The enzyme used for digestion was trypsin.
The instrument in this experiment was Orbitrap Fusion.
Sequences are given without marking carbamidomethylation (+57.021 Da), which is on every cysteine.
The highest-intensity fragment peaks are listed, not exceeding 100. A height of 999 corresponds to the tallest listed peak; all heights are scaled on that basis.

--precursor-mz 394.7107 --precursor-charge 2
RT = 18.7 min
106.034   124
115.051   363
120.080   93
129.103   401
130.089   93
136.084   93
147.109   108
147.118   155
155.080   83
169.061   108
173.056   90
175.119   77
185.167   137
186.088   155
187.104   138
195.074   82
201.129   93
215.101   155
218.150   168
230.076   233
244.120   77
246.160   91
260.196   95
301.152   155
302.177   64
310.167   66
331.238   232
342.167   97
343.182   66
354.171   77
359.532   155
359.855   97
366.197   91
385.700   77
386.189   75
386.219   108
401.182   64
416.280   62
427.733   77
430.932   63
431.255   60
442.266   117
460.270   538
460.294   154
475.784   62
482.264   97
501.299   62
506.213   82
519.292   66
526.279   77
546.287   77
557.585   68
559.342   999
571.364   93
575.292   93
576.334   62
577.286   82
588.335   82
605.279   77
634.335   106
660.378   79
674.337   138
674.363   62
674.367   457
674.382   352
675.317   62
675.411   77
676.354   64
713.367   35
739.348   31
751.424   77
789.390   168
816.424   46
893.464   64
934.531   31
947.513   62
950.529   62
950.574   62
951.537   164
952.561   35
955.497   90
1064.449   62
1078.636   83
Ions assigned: 218.15: y2 +AK; 331.24: y3 +L; 460.27: y4 +E; 559.34: y5 +V; 674.37: y6 +N(deam); 366.20: y7^2 +G; 115.05: b2 +GG; 230.08: b3 +N(deam); 129.10: y1-H2O; 442.27: y4-H2O; 385.70: precursor-H2O^2
Leading candidate: GGN(deam)VELAK - 99%
Chemical formula: C33H57N9O13; Monoisotopic mass: 787.4076 Da; Error: -0.9 ppm; Cleavages seen: 6 of 7; Observed mass: 787.407 Da; Residues the ladder does not order: A7-K8